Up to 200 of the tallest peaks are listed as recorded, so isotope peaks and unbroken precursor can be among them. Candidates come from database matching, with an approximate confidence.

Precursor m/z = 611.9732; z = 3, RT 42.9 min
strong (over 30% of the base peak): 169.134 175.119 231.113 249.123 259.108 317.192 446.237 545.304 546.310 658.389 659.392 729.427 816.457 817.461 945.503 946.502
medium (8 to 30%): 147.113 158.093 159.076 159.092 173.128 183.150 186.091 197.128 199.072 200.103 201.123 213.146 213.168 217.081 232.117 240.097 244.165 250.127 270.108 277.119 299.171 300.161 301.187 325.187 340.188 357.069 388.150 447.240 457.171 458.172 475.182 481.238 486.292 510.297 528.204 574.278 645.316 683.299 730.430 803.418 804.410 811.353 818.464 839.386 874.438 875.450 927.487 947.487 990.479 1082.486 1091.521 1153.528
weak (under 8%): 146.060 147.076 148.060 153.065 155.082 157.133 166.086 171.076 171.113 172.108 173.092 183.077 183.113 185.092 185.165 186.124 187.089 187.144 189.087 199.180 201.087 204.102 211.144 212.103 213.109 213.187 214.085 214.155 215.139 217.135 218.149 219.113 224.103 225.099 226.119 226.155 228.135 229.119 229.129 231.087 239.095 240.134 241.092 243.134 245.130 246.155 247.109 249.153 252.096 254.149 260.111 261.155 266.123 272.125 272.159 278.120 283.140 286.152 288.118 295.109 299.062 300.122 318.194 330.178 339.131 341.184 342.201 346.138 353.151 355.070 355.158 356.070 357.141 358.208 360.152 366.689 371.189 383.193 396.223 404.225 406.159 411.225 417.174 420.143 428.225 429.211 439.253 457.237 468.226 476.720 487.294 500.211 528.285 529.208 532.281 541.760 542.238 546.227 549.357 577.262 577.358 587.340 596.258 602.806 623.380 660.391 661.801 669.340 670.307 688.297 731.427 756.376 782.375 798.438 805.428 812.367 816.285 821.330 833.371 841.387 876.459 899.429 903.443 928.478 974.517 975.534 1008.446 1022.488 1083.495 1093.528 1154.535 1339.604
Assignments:
y1+: 147.113
y2+: 244.165
y3+: 358.208
y5+: 574.278
y6+: 645.316
y7+: 782.375
y8+: 839.386
y10+: 1082.486
y10++: 541.760
y11+: 1153.528
y11++: 577.262
y12+: 1339.604
y12++: 670.307
b2+: 197.128
b3+: 325.187
b4+: 396.223
y2-H2O+: 226.155
y3-NH3+: 341.184
y9-NH3+: 1008.446
y12-NH3++: 661.801
a2+: 169.134
imm(W): 159.092
y10+ isotope: 1083.495
y11+ isotope: 1154.535
Putative peptide: PVQAVWAGWGHASENPK [fairly confident, 85%]
Formula: C84H120N24O23 | Theoretical neutral mass: 1832.8958 Da | Error: +1.1 ppm | Bond coverage: 13 of 16 | Observed mass: 1832.898 Da | Termini: one end was not made by the enzyme | Order not shown by the fragments: P1-V2, G8-W9, S13-E14

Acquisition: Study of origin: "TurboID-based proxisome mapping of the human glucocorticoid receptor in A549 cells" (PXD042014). Taxon: Homo sapiens. Proximity proteomics (TurboID fused to the glucocorticoid receptor) maps the receptor's interactome in A549 lung carcinoma cells after treatment with solvent, the agonist dexamethasone, the antagonist RU486 or the selective modulator dagrocorat. Cells express either a cleavable (T2A) or a non-cleavable (mutated T2A) TurboID-GR construct, with 4 replicates per condition; biotinylated proteins are enriched on streptavidin and analysed label-free. Proteins were cut into peptides with trypsin. Data were collected with HCD fragmentation on Q Exactive HF.